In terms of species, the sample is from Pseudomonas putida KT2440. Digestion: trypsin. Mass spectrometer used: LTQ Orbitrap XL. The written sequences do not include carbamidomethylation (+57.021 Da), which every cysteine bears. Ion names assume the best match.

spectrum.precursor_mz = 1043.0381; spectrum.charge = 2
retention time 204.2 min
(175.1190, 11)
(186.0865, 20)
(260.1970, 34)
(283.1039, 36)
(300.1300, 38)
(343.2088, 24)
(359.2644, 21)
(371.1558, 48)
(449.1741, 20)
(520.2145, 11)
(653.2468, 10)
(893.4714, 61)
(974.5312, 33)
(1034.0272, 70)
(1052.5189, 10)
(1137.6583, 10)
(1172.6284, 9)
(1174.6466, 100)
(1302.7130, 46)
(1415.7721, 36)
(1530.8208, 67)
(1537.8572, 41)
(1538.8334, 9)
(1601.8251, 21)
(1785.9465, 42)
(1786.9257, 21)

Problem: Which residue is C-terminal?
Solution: Lysine, K.

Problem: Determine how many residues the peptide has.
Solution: 19 residues long.

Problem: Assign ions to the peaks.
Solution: 186.0865 -> b2+; 260.1970 -> y2+; 283.1039 -> b3-NH3+; 300.1300 -> b3+; 359.2644 -> y3+; 371.1558 -> int PSAD; 653.2468 -> b7-NH3+; 893.4714 -> y16++; 974.5312 -> y8+; 1034.0272 -> prec-H2O++; 1174.6466 -> y10+; 1302.7130 -> y11+; 1415.7721 -> y12+; 1530.8208 -> y13+; 1785.9465 -> y16+

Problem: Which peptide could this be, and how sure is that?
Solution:
1) QGNPSADIQSLQQDMLVLK (0.99)

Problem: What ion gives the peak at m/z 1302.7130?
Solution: m/z 1302.7130 is assigned as y11+, that is, the last 11 residues (QSLQQDMLVLK), charge 1+.

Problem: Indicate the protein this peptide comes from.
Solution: ATPase (PP_0919, Q88PD1), residues 222 to 240.

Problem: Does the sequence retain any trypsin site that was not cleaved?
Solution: None present.